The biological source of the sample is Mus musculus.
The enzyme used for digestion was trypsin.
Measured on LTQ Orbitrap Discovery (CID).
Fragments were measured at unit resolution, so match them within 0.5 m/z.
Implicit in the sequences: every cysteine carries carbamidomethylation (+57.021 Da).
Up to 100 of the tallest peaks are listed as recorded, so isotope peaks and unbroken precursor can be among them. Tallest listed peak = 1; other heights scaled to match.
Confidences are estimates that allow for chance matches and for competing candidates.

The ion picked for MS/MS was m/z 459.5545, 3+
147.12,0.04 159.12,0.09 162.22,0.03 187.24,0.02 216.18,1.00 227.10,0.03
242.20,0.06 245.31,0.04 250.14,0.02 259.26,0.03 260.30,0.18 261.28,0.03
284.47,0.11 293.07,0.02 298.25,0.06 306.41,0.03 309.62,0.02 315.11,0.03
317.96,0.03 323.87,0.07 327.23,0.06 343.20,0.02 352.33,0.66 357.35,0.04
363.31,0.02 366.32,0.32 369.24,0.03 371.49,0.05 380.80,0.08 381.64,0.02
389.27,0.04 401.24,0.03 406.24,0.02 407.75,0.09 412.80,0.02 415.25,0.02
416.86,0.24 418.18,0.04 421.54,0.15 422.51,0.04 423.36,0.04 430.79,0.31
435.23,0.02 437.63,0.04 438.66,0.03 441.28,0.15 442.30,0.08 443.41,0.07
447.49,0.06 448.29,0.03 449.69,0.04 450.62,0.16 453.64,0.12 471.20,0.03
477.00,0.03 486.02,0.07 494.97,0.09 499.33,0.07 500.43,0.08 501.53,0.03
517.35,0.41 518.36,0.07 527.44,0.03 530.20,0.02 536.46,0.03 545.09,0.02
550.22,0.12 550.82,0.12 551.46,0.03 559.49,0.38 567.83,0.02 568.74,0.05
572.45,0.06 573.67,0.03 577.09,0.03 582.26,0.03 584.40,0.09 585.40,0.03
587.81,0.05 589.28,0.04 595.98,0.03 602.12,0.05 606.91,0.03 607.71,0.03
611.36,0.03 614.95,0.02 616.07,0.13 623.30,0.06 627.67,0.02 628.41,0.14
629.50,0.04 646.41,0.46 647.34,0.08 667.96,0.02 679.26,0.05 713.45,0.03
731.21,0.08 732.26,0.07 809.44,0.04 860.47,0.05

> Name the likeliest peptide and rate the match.
GEHFPYEQEIK
Certainty: 99%
Competing matches: -

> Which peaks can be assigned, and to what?
y1+ 147.12
a2+ 159.12
b2+ 187.24
y2+ 260.30
b5++ 284.47
b6++ 366.32
y3+ 389.27
b7++ 430.79
b4+ 471.20
b8++ 494.97
y4+ 517.35
y4+ isotope 518.36
b5-H2O+ or b9-H2O++ 550.22
b9++ 559.49
b10++ 616.07
y5-H2O+ 628.41
y5-H2O+ isotope 629.50
y5+ 646.41
y5+ isotope 647.34
y6+ 809.44
b7+ 860.47

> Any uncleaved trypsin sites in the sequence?
Missed sites: 0.

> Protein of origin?
Ryanodine receptor 2 (Ryr2, E9Q401), residues 2950 to 2960.

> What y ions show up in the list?
y1, y2, y3, y4, y5 and y6.

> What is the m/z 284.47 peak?
m/z 284.47 is identified as b5++, representing the first 5 residues (GEHFP), charge 2+.